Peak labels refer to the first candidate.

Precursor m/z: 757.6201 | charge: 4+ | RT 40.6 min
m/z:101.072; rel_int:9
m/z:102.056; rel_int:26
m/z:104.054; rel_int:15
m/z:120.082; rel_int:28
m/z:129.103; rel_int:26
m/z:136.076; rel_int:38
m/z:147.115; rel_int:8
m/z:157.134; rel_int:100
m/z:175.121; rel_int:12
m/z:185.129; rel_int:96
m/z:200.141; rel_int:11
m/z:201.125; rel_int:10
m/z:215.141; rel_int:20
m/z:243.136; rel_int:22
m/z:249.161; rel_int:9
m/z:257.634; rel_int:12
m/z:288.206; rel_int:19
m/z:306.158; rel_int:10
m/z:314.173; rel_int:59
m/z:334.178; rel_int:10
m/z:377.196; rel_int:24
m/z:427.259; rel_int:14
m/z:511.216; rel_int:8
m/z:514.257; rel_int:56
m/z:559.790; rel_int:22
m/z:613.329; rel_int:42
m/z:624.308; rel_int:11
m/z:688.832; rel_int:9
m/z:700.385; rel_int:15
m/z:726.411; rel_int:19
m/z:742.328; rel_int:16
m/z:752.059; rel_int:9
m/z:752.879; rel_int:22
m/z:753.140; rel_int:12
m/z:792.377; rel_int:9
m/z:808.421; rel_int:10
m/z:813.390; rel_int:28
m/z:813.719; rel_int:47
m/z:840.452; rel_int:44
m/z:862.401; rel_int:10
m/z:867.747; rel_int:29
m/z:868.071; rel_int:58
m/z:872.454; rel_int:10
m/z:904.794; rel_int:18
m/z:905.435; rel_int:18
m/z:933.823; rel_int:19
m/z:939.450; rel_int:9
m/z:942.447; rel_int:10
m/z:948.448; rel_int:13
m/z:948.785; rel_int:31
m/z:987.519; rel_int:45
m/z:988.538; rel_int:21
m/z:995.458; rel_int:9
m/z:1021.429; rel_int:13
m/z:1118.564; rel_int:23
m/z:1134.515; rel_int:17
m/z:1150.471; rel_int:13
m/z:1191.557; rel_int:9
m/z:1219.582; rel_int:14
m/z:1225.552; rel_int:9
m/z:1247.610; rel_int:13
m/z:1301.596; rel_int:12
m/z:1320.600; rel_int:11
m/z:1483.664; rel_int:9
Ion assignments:
175.121 → y1 +R
306.158 → y2 +M
377.196 → y3 +A
514.257 → y4 +H
257.634 → y4++
613.329 → y5 +V
726.411 → y6 +L
840.452 → y7 +N
987.519 → y8 +F
1118.564 → y9 +M
559.790 → y9++
1247.610 → y10 +E
624.308 → y10++
688.832 → y11++ +E
1134.515 → y19++
1219.582 → y21++ +GI
813.390 → y21+++
867.747 → y22+++ +Y
905.435 → y23+++ +L
948.448 → y24+++ +E
185.129 → b2 +AL
314.173 → b3 +E
427.259 → b4 +L
752.879 → b14-H2O++
157.134 → a2
215.141 → internal LE-CO
243.136 → internal LE
334.178 → internal LYG
102.056 → immonium E
104.054 → immonium M
120.082 → immonium F
136.076 → immonium Y
813.719 → y21+++ 13C
948.785 → y24+++ 13C
What it could be:
1. ALELYGIPRDSYSGEEEMFNLVHAMR (99%)
PTMs: none | Elemental formula: C133H203N35O42S2 | Theoretical neutral mass: 3026.4266 Da | Matched intensity: 71% | Cleavages seen: 16 of 25

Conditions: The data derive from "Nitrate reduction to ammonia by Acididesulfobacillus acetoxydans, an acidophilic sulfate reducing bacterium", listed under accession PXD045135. Source organism: Acididesulfobacillus acetoxydans. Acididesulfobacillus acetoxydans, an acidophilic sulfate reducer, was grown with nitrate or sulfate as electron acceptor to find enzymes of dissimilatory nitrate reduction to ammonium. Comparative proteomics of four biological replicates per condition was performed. Enzyme used for proteolysis: trypsin. Instrument: Orbitrap Exploris 480 (fragmentation by HCD).